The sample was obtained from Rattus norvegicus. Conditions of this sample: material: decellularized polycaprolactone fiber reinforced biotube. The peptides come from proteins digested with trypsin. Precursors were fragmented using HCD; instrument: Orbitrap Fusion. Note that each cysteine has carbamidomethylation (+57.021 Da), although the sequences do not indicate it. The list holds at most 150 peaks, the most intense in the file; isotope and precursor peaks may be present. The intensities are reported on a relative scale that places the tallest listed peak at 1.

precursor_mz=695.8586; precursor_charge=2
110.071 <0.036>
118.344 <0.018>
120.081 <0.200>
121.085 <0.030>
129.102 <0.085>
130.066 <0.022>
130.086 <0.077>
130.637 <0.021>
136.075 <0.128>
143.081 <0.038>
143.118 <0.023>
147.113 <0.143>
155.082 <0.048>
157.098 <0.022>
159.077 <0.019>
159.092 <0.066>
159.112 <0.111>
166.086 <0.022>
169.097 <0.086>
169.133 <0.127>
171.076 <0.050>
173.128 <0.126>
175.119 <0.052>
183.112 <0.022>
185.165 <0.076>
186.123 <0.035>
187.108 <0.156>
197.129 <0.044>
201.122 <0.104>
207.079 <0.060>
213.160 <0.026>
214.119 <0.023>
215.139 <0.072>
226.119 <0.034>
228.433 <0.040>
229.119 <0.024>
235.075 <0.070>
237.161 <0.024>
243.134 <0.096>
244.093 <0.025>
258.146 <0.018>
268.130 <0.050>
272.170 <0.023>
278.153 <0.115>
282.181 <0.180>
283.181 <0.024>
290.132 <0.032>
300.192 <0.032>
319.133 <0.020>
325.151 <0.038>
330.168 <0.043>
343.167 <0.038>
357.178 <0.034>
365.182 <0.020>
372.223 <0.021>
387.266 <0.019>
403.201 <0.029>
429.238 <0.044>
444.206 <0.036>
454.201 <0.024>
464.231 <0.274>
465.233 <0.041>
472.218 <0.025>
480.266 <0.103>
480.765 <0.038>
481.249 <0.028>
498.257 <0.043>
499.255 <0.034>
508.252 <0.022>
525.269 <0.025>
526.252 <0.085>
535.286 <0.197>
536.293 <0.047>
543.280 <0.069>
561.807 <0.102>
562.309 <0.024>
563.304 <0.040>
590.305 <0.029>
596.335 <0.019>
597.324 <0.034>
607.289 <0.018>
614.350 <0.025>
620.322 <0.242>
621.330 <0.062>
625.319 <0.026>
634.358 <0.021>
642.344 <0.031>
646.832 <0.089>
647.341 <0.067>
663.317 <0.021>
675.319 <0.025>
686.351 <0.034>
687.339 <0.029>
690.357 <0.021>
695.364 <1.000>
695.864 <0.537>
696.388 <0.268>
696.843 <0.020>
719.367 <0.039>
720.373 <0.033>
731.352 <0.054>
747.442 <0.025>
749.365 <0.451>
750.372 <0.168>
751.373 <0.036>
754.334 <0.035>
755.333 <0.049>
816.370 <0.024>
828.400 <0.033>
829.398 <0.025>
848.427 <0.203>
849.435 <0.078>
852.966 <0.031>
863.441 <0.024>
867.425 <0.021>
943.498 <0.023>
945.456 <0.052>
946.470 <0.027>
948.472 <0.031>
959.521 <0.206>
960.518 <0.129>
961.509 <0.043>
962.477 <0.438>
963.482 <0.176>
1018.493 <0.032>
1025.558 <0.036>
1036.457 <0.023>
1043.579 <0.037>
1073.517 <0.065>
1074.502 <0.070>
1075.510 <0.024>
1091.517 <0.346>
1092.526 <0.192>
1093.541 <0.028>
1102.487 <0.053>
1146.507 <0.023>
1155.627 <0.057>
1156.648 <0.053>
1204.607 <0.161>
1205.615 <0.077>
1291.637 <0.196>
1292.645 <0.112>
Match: VSLENVEGVWMK (99%)
Formula: C62H99N15O19S; Cleavages seen: 11 of 11; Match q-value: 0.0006; Protein match: Titin (Ttn, A0A8I5ZUN3); Position in protein: 1890-1901; Precursor neutral mass: 1389.703 Da
Matched peaks: 749.365 [y6] | 962.477 [y8] | 1091.517 [y9] | 464.231 [y3] | 620.322 [y5] | 848.427 [y7] | 1291.637 [y11] | 1092.526 [y9 isotope] | 282.181 [b3-H2O] | 963.482 [y8 isotope] | 750.372 [y6 isotope] | 1204.607 [y10] | 187.108 [b2] | 147.113 [y1] | 173.128 [int(SL-CO)] | 278.153 [y2] | 1292.645 [y11 isotope] | 159.112 [a2] | 201.122 [int(SL)] | 243.134 [int(LE)] | 169.097 [b2-H2O] | 129.102 [y1-H2O] | 526.252 [b5-NH3] | 849.435 [y7 isotope] | 1205.615 [y10 isotope] | 130.086 [y1-NH3] | 215.139 [int(LE-CO)] | 1074.502 [y9-NH3] | 543.280 [b5] | 159.092 [immonium W] | 1073.517 [y9-H2O] | 621.330 [y5 isotope] | 731.352 [y6-H2O] | 945.456 [y8-NH3] | 429.238 [b4] | 330.168 [int(SLE)] | 465.233 [y3 isotope] | 563.304 [y4] | 751.373 [y6 2nd isotope] | 444.206 [int(SLEN)] | 186.123 [int(NV-CO)] | 357.178 [int(LEN)] | 828.400 [b8] | 300.192 [b3] | 642.344 [b6] | 687.339 [p-NH3^2] | 625.319 [b6-NH3] | 829.398 [b8 isotope] | 472.218 [int(EGVW)] | 525.269 [b5-H2O] | 614.350 [a6] | 244.093 [int(EN)] | 229.119 [int(VE)] | 1075.510 [y9-NH3 isotope] | 214.119 [int(NV)] | 183.112 [int(SL-H2O)] | 157.098 [int(GV)]